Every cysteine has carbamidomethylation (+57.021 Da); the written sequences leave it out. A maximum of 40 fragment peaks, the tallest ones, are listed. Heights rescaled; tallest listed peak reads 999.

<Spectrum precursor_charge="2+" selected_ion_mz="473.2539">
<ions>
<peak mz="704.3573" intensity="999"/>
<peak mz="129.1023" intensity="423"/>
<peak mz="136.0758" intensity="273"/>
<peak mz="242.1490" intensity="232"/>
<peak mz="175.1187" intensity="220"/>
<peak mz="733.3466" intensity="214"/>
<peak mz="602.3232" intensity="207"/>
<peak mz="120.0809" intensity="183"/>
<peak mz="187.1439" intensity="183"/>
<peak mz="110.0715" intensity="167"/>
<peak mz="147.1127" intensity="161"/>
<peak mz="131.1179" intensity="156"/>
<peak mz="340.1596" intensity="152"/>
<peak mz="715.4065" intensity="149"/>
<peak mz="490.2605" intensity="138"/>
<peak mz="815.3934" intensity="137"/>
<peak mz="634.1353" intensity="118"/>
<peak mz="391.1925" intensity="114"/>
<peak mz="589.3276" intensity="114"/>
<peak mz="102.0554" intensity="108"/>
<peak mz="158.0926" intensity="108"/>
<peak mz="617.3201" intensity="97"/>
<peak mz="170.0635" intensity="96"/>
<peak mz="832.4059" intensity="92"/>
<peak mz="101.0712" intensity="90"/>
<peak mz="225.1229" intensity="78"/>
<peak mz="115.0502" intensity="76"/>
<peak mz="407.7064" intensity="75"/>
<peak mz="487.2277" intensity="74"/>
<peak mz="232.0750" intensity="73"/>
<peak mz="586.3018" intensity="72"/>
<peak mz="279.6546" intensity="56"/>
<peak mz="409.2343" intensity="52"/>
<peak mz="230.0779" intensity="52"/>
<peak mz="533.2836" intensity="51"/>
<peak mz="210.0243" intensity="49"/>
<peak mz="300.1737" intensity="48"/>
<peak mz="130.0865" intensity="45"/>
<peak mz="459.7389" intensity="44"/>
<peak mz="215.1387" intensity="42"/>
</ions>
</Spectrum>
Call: LQDVVSER 99%
Calculated monoisotopic mass: 944.4927 Da | Intensity explained: 43% | Bonds covered: 6 of 7 | Observed mass: 944.493 Da | Residues the ladder does not order: S6-E7
Ions assigned: 101.0712 imm Q | 102.0554 imm E | 158.0926 y1-NH3 | 175.1187 y1 | 225.1229 b2-NH3 | 242.1490 b2 | 391.1925 y3 | 407.7064 y7-H2O 2+ | 490.2605 y4 | 589.3276 y5 | 704.3573 y6 | 815.3934 y7-NH3 | 832.4059 y7

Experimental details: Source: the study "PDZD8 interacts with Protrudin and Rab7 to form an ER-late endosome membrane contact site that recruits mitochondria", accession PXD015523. Species: Homo sapiens. Sample conditions: strain: HCT116; material: cells; treatment: DSP crosslinking; extract: immunoprecipitation, on-bead tryptic digest. Protein cleavage by trypsin. Measurements were performed with Q Exactive Plus as the instrument. Charge deconvolution was applied to those fragments whose charge was readable.